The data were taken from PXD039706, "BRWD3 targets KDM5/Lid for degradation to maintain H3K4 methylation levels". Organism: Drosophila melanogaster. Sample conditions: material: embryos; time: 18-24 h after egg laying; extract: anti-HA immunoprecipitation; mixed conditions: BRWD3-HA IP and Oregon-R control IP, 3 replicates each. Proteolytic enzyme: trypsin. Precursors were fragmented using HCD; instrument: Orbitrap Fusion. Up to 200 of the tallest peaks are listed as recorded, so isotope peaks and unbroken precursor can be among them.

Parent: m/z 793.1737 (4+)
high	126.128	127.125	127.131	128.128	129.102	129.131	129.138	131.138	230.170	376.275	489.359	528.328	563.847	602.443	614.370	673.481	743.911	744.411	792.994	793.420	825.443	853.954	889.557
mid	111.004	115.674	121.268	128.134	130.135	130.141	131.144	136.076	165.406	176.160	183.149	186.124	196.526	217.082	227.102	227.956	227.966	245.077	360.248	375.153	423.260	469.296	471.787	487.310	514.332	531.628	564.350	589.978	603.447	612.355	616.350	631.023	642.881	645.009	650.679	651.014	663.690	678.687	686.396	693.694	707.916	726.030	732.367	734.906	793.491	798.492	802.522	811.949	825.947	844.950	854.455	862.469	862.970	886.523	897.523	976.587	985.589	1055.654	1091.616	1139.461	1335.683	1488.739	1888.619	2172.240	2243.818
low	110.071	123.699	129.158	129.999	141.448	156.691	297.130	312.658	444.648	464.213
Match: EK(+229.16)EPIATGSDYGK(+229.16)DEDSSEALLK(+229.16)
Estimated confidence: 0.99
Modified residues: a TMT 6/10/11-plex tag on K2, a TMT 6/10/11-plex tag on K13 and a TMT 6/10/11-plex tag on K23; Chemical formula: C129[13C]12H228N29[15N]3O49; Calculated mass: 3168.6647 Da; Precursor error: +0.3 ppm; Explained intensity: 48%; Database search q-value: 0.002; Residues the ladder does not order: E1-K2, P4-A6, T7-K13
Peak identities:
376.275  y1
489.359  y2
602.443  y3
673.481  y4
802.522  y5
889.557  y6
976.587  y7
1091.616  y8
1335.683  y10
487.310  b2
616.350  b3
897.523  b6
650.679  b14^3+
693.694  b15^3+
469.296  b2-H2O
375.153  internal-SSEA
136.076  imm(Y)
230.170  tag ion
126.128  tag reporter
127.125  tag reporter
127.131  tag reporter
128.128  tag reporter
128.134  tag reporter
129.131  tag reporter
129.138  tag reporter
130.135  tag reporter
130.141  tag reporter
131.138  tag reporter
131.144  tag reporter
603.447  y3 13C
651.014  b14^3+ 13C